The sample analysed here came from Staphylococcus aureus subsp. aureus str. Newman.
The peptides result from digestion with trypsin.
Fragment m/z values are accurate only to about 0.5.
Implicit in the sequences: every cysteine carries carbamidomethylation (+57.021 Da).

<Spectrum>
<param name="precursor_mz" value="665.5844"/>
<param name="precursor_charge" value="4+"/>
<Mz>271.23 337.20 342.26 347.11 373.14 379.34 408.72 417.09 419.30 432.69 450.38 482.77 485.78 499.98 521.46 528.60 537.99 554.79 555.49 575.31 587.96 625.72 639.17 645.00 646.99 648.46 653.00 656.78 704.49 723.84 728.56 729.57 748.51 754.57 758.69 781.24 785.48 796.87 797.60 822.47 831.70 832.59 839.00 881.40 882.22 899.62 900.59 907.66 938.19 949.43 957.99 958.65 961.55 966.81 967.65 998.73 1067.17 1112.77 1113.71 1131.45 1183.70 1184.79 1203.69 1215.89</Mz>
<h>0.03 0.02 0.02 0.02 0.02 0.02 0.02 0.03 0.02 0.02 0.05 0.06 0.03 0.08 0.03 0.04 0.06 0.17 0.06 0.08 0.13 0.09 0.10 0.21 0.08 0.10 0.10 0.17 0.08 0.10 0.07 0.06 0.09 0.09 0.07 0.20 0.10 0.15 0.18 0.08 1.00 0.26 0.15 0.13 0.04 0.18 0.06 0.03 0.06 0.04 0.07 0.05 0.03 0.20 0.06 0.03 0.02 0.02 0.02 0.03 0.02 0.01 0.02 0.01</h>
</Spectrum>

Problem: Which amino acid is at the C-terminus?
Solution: Lysine, i.e. K.

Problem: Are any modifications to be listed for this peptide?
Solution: Modifications to report: none.

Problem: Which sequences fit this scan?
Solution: GNVKETVGNVTDNKELEKEGQQDK, probability 99%

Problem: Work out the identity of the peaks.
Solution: 831.70 is y14++ | 832.59 is y7 | 645.00 is y17+++ | 781.24 is y13++ | 966.81 is y17++ | 899.62 is b9 | 554.79 is y14+++ | 881.40 is y15++ | 587.96 is y15+++ | 785.48 is b8 | 723.84 is y12++ | 653.00 is b18+++ | 754.57 is y20+++ | 575.31 is y5 | 704.49 is y6 | 499.98 is b10++ | 728.56 is b7 | 938.19 is y16++ | 900.59 is b9 isotope | 537.99 is y9++ | 450.38 is b9++ | 271.23 is b3 | 961.55 is y8 | 998.73 is b10 | 1131.45 is y20++ | 417.09 is y7++ | 1203.69 is y10